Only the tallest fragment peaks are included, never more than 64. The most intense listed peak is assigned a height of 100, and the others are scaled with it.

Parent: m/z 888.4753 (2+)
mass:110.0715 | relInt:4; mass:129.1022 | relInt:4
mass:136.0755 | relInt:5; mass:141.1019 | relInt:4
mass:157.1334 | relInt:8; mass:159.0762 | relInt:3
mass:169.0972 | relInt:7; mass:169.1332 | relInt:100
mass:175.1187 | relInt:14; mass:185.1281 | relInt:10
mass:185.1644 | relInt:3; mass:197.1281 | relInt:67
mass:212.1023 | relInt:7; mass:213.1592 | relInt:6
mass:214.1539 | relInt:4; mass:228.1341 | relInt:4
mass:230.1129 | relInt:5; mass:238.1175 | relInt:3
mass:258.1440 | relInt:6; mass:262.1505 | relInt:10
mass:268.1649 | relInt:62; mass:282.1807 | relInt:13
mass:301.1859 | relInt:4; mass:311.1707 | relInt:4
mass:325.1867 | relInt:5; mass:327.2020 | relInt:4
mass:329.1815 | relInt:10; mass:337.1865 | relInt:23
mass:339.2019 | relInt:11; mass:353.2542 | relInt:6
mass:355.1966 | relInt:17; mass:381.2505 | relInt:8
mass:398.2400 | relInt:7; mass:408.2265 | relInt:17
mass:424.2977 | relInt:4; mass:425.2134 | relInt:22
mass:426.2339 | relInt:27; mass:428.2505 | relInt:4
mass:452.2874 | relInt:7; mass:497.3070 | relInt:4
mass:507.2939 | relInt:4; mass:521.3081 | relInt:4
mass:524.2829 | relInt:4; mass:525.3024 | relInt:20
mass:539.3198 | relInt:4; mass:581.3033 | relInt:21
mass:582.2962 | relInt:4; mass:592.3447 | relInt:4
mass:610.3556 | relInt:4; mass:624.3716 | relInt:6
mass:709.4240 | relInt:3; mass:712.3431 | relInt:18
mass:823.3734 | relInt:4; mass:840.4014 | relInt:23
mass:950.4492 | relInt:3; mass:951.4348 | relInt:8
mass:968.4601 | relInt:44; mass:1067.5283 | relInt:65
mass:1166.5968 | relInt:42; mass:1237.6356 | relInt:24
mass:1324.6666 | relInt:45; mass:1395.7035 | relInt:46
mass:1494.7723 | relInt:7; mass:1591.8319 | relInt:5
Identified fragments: 175.1187: y(1)+ +R | 262.1505: y(2)+ +S | 425.2134: y(3)+ +Y | 524.2829: y(4)+ +V | 581.3033: y(5)+ +G | 712.3431: y(6)+ +M | 840.4014: y(7)+ +Q | 968.4601: y(8)+ +Q | 1067.5283: y(9)+ +V | 1166.5968: y(10)+ +V | 1237.6356: y(11)+ +A | 1324.6666: y(12)+ +S | 1395.7035: y(13)+ +A | 1494.7723: y(14)+ +V | 1591.8319: y(15)+ +P | 185.1281: b(2)+ +LA | 282.1807: b(3)+ +P | 381.2505: b(4)+ +V | 452.2874: b(5)+ +A | 539.3198: b(6)+ +S | 610.3556: b(7)+ +A | 709.4240: b(8)+ +V | 823.3734: y(7)-NH3+ | 950.4492: y(8)-H2O+ | 951.4348: y(8)-NH3+ | 521.3081: b(6)-H2O+ | 592.3447: b(7)-H2O+ | 157.1334: a(2)+ | 353.2542: a(4)+ | 141.1019: int AP-CO | 159.0762: int AS | 169.0972: int AP | 169.1332: int PV-CO | 197.1281: int PV | 212.1023: int ASA-H2O | 228.1341: int VQ | 230.1129: int ASA | 258.1440: int VAS | 268.1649: int APV | 327.2020: int VVQ | 329.1815: int VASA | 339.2019: int APVA | 355.1966: int PVAS | 398.2400: int AVVQ | 426.2339: int PVASA | 525.3024: int PVASAV | 136.0755: imm Y
Peptide candidates:
1. LAPVASAVVQQMGVYSR, 99%
Theoretical neutral mass: 1774.9400 Da | Precursor error: -2.2 ppm | Bond coverage: 15 of 16 | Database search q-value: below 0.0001 | Protein's organism: Bordetella bronchiseptica

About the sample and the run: The sample is from Bordetella bronchiseptica. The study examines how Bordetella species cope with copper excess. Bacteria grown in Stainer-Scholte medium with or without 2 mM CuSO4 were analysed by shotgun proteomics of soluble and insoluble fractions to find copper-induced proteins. Experimental condition: material: cells; medium: Stainer-Scholte medium. Cleaved with trypsin. These spectra were measured on Q Exactive.